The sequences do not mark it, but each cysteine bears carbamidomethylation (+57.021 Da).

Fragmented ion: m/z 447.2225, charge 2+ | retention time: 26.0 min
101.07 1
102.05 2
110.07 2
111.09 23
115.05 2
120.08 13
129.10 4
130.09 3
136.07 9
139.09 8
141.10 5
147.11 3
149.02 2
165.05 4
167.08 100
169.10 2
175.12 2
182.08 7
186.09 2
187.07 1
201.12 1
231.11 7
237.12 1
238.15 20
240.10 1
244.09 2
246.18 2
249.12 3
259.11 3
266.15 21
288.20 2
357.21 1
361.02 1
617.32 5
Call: EFGGEQVK
Reliability: fairly high
Other candidates: none
Modified residues: none
Molecular formula: C39H60N10O14
Mass error: +1.6 ppm
Backbone bonds with an ion: 3 of 7
Protein match: Bm4397 (Bm4397, A0A0H5S520)
Protein positions: 74-81
Stretches of unproven order: E1-F2, G3-Q6
Peak assignments: 101.07 is imm Q, 102.05 is a1, 120.08 is imm F, 129.10 is y1-H2O, 130.09 is y1-NH3, 147.11 is y1, 246.18 is y2, 249.12 is a2, 259.11 is b2-H2O, 357.21 is y3-NH3, 617.32 is y6

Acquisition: The material is from Brugia malayi. Sample details: material: microfilariae; time: microfilariae; treatment: PNGase F deglycosylation in 18O water; extract: total tryptic peptides (no enrichment). Proteins were subjected to digestion with trypsin. The instrument was Q Exactive, and the fragmentation method was HCD.